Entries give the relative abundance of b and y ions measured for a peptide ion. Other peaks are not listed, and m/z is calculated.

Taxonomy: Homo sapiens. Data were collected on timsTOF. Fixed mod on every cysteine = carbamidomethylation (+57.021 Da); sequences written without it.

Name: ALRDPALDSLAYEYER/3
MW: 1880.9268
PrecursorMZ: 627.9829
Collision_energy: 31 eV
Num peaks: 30
304.1616 23 y2
312.6768 20 b6^2
341.2296 12 b3
369.2189 27 b7^2
380.1690 48 y5^2
415.6876 34 y6^2
426.7323 36 b8^2
456.2565 28 b4
467.2249 31 y3
470.2484 63 b9^2
472.2296 33 y7^2
515.7457 13 y8^2
526.7904 20 b10^2
553.3093 21 b5
562.3090 29 b11^2
596.2675 23 y4
624.3464 54 b6
629.8011 6 y10^2
737.4305 15 b7
759.3308 71 y5
830.3679 100 y6
852.4574 29 b8
939.4894 27 b9
943.4520 30 y7
1030.4840 14 y8
1052.5735 11 b10
1123.6106 17 b11
1145.5110 32 y9
1258.5950 12 y10
1286.6740 10 b12

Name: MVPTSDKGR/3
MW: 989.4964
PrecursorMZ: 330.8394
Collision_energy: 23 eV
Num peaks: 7
332.1747 75 y6^2
360.2354 75 y3
380.7010 97 y7^2
475.2623 83 y4
562.2944 88 y5
663.3420 100 y6
760.3948 18 y7

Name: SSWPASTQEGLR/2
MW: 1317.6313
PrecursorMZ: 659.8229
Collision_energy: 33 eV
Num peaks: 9
474.2671 44 y4
529.2405 100 b5
602.3256 52 y5
616.2725 23 b6
703.3734 20 y6
790.4053 58 y7
861.4424 36 y8
958.4952 55 y9
974.4214 29 b9

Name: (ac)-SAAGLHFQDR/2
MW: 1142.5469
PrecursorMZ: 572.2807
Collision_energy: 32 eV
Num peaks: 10
201.0870 11 b2
272.1241 49 b3
418.2045 6 y3
442.2296 20 b5
726.3569 5 b7
854.4155 13 b8
872.4373 100 y7
943.4744 21 y8
969.4424 13 b9
1014.5115 7 y9

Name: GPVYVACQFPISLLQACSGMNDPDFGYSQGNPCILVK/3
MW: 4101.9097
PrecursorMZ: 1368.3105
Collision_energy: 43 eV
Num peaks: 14
729.4327 36 y6
847.9140 71 y15^2
875.4080 29 b8
900.4971 90 y8
1022.4764 41 b9
1056.4799 62 y19^2
1099.9958 100 y20^2
1115.5878 50 y10
1180.0112 31 y21^2
1215.5298 58 y22^2
1232.6133 63 b11
1279.5591 50 y23^2
1541.2275 40 y28^2
1673.8719 93 b15

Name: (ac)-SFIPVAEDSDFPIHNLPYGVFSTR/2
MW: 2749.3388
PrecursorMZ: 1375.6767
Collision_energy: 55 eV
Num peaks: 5
277.1183 42 b2
390.2024 92 b3
586.3235 47 b5
926.4730 34 y8
1500.7958 100 y13

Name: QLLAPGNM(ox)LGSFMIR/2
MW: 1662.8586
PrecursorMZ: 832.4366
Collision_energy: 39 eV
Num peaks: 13
242.1499 100 b2
355.2340 95 b3
426.2711 55 b4
653.3439 51 y5
823.4495 30 y7
841.4236 18 b8
970.4849 20 y8
1084.5278 28 y9
1141.5493 41 y10
1238.6021 80 y11
1245.6296 52 b12
1309.6392 32 y12
1422.7231 34 y13

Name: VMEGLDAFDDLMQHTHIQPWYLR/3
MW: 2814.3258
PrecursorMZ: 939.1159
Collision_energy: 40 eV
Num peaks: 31
231.1162 26 b2
360.1588 47 b3
417.1802 18 b4
530.2643 47 b5
607.3275 30 y9^2
645.2913 46 b6
675.8569 41 y10^2
716.3284 49 b7
734.3984 10 y5
739.8862 40 y11^2
805.4064 38 y12^2
861.9485 15 y13^2
862.4570 9 y6
863.3968 19 b8
919.4620 33 y14^2
920.9033 20 b16^2
975.5411 28 y7
976.9754 24 y15^2
977.4453 8 b17^2
1041.4746 24 b18^2
1050.5096 32 y16^2
1086.0282 28 y17^2
1112.6000 20 y8
1143.5416 100 y18^2
1200.0837 39 y19^2
1206.5347 27 b11
1213.6477 11 y9
1228.5945 21 y20^2
1293.1157 58 y21^2
1337.5752 20 b12
1465.6338 18 b13